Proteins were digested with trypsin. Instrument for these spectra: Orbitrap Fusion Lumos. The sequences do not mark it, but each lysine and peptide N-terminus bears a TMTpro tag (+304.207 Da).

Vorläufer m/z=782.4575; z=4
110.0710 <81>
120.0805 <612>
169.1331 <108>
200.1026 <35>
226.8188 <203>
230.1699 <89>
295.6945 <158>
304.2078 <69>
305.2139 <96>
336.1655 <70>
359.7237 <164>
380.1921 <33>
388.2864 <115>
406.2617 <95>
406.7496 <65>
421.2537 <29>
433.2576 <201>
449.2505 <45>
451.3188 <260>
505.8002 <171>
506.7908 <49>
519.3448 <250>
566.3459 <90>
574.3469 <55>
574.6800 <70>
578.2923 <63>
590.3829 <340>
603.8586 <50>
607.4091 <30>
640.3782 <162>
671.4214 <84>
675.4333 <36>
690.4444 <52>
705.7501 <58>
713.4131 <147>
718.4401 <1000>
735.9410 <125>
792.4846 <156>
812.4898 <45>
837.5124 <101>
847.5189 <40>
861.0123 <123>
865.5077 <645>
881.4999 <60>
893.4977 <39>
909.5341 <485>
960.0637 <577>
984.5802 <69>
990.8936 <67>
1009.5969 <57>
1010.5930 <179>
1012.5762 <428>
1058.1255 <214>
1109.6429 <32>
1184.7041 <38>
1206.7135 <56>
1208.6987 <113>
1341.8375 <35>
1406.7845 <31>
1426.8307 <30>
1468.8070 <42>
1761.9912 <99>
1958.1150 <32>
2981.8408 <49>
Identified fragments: y1 451.3188 | y2 566.3459 | y3 713.4131 | y4 812.4898 | y5 909.5341 | y6 1341.8375 | y6^2 671.4214 | y7^2 735.9410 | y8^2 792.4846 | y9^2 861.0123 | y9^3 574.3469 | y11^2 960.0637 | y11^3 640.3782 | y12^2 1009.5969 | y13^2 1058.1255 | y13^3 705.7501 | b1 406.2617 | b2 519.3448 | b3 590.3829 | b4 718.4401 | b5 865.5077 | b6 1012.5762 | b8 1208.6987 | b10 1406.7845 | b13^2 893.4977 | a4 690.4444 | a5 837.5124 | a6 984.5802 | internal AQ 200.1026 | internal PTH 336.1655 | internal HLE 380.1921 | internal PTHL 449.2505 | internal PTHLE 578.2923 | internal LEK 675.4333 | internal PTHLEK 1010.5930 | imm H 110.0710 | imm F 120.0805 | cleaved tag 305.2139 | y9^3 13C 574.6800
Best candidate: TLAQFFPVPTHLEKPVFDK, 99%
Modified residues: only the fixed ones
Formula: C131[13C]21H235N27[15N]6O36
Monoisotopic mass: 3125.8099 Da
Mass error: -2.9 ppm
Termini: one end was not made by the enzyme